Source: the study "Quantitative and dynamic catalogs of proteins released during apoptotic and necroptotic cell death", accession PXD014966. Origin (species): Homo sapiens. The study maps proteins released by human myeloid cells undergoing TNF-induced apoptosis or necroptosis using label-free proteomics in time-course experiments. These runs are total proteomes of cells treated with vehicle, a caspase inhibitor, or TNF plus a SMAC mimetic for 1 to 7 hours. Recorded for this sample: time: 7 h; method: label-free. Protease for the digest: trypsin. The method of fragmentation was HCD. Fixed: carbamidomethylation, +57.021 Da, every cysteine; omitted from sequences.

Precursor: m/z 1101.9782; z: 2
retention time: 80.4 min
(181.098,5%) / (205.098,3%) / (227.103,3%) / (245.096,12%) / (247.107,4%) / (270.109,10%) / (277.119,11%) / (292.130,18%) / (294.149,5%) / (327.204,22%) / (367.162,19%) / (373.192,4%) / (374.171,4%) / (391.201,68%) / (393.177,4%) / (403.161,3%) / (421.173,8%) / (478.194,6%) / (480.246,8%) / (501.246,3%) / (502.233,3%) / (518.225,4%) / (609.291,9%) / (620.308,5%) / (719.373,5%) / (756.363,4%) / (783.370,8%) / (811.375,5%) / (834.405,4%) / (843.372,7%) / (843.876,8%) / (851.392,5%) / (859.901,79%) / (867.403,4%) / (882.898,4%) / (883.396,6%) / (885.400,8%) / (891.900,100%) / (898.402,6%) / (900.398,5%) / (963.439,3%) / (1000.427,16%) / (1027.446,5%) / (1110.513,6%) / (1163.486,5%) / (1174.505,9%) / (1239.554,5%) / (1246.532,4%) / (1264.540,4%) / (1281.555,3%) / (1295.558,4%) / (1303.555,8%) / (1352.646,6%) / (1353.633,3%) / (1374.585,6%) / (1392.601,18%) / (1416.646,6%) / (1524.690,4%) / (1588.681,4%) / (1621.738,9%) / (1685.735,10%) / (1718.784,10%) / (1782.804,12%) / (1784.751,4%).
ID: SGFEPPGDIEFEDYTQPM(+15.99)K
Conf.: high
Modified residues: oxidation on M18; Calculated mass: 2201.9463 Da; Precursor error: -2.0 ppm; Explained intensity: 84%; Organism: Homo sapiens; Observed mass: 2201.942 Da; Residues whose order the peaks leave open: S1-F3, G7-D8, T15-Q16, M18-K19
Fragment matches: 294.149 -> y2 +M(+15.99)K; 391.201 -> y3 +P; 620.308 -> y5 +TQ; 783.370 -> y6 +Y; 898.402 -> y7 +D; 1027.446 -> y8 +E; 1174.505 -> y9 +F; 1303.555 -> y10 +E; 1416.646 -> y11 +I; 1588.681 -> y13 +GD; 1685.735 -> y14 +P; 843.372 -> y14²⁺; 1782.804 -> y15 +P; 891.900 -> y15²⁺; 292.130 -> b3 +SGF; 421.173 -> b4 +E; 518.225 -> b5 +P; 277.119 -> y2-NH3; 327.204 -> y3-CH4SO; 373.192 -> y3-H2O; 374.171 -> y3-NH3; 501.246 -> y4-H2O; 502.233 -> y4-NH3; 719.373 -> y6-CH4SO; 834.405 -> y7-CH4SO; 963.439 -> y8-CH4SO; 1110.513 -> y9-CH4SO; 1239.554 -> y10-CH4SO; 1352.646 -> y11-CH4SO; 1524.690 -> y13-CH4SO; 1621.738 -> y14-CH4SO; 811.375 -> y14-CH4SO²⁺; 1718.784 -> y15-CH4SO; 859.901 -> y15-CH4SO²⁺; 882.898 -> y15-H2O²⁺; 883.396 -> y15-NH3²⁺; 403.161 -> b4-H2O; 393.177 -> a4; 205.098 -> int(GF); 227.103 -> int(EP); 245.096 -> int(PM(+15.99)); 270.109 -> int(PGD); 367.162 -> int(PPGD); 480.246 -> int(PPGDI); 609.291 -> int(PPGDIE); 843.876 -> y14²⁺+i